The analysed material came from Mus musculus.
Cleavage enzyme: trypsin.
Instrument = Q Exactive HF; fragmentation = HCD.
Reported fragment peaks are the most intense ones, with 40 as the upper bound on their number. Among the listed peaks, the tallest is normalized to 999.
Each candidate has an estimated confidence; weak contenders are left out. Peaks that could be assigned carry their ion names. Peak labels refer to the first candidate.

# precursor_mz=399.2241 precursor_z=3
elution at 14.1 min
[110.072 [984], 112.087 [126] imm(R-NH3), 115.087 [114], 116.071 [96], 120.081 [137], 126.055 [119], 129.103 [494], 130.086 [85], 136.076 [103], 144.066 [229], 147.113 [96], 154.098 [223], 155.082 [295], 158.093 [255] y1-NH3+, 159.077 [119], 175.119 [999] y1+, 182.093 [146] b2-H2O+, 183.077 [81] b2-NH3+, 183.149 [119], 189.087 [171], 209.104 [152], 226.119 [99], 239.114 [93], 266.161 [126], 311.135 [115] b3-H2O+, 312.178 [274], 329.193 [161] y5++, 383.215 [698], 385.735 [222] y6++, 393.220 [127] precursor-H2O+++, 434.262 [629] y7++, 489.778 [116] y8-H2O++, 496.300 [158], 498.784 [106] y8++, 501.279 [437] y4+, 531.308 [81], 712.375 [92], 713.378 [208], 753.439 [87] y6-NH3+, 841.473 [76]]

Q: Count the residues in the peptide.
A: 10 residues in total.

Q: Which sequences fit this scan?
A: QAEPLRPQTR
Estimated confidence: 0.99

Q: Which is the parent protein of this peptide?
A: Ankyrin-3 (Ank3, G5E8K5), residues 1708 to 1717.

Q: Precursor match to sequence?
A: The expected m/z is 399.2229, making the error +3.0 ppm.

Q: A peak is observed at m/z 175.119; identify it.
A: The peak at m/z 175.119 is y1+: the last residue (R), charge 1+.

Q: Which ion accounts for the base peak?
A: Peak at m/z 175.119, assigned y1+: the last residue (R), charge 1+.